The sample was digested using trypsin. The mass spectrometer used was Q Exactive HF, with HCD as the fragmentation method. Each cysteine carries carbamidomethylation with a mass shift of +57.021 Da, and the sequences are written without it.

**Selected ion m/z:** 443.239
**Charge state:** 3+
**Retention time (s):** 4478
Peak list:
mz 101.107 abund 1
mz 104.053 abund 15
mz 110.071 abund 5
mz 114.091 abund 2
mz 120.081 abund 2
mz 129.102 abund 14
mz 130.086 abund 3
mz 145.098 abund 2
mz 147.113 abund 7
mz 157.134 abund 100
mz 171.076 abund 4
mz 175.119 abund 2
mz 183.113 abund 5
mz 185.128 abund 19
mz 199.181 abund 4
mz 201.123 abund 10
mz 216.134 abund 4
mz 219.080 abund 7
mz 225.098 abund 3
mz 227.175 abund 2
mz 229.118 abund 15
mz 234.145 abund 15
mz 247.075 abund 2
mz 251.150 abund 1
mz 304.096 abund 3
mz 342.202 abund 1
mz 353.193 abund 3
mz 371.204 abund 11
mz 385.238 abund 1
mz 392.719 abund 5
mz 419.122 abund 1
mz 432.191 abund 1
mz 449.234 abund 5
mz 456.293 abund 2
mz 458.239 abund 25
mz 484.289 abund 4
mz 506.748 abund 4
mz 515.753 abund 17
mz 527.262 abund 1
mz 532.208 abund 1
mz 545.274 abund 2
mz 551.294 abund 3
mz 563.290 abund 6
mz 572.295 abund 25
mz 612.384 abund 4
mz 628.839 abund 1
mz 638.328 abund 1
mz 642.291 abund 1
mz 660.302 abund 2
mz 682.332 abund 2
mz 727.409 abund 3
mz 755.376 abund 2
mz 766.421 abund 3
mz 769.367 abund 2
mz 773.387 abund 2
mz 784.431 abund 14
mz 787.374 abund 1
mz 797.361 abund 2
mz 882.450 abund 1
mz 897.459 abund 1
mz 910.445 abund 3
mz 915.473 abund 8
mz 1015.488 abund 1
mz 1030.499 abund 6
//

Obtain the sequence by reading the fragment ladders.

With m/z 443.239 and charge 3+, the precursor has a neutral mass of 1326.695 Da.

y ladder from the C-terminus, baseline water + proton = 19.018:
y1 147.113: +128.095 = K
y2 234.145: +87.032 = S
y3 371.204: +137.059 = H
y4 484.289: +113.085 = L/I
y5 612.384: +128.095 = K
y6 727.409: +115.025 = D
y7 784.431: +57.022 = G
y8 915.473: +131.042 = M
y9 1030.499: +115.026 = D
Final y -> MH+: 297.20 = residues left unassigned

What the steps support is <gap 297.20>DMGDKLHSK; they leave the rest open. Mass does not tell L from I, so L stands for either.

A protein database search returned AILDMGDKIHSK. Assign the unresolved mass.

- AIL: calculated 297.205, observed 297.20
The whole peptide comes to 1326.697 Da, against 1326.695 measured.

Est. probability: 0.99
Annotation: 147.113: y1 +K, 234.145: y2 +S, 371.204: y3 +H, 484.289: y4 +I, 612.384: y5 +K, 727.409: y6 +D, 784.431: y7 +G, 392.719: y7++, 915.473: y8 +M, 458.239: y8++, 1030.499: y9 +D, 515.753: y9++, 572.295: y10++ +L, 628.839: y11++ +I, 185.128: b2 +AI, 129.102: y1-H2O, 130.086: y1-NH3, 216.134: y2-H2O, 353.193: y3-H2O, 766.421: y7-H2O, 897.459: y8-H2O, 449.234: y8-H2O++, 506.748: y9-H2O++, 563.290: y10-H2O++, 157.134: a2, 199.181: internal IL-CO, 201.123: internal LD-CO, 219.080: internal DM-CO, 225.098: internal HS, 227.175: internal IL, 229.118: internal LD, 247.075: internal DM, 251.150: internal IH, 304.096: internal DMG, 342.202: internal ILD, 419.122: internal DMGD, 432.191: internal MGDK, 101.107: Imm-K, 104.053: Imm-M, 110.071: Imm-H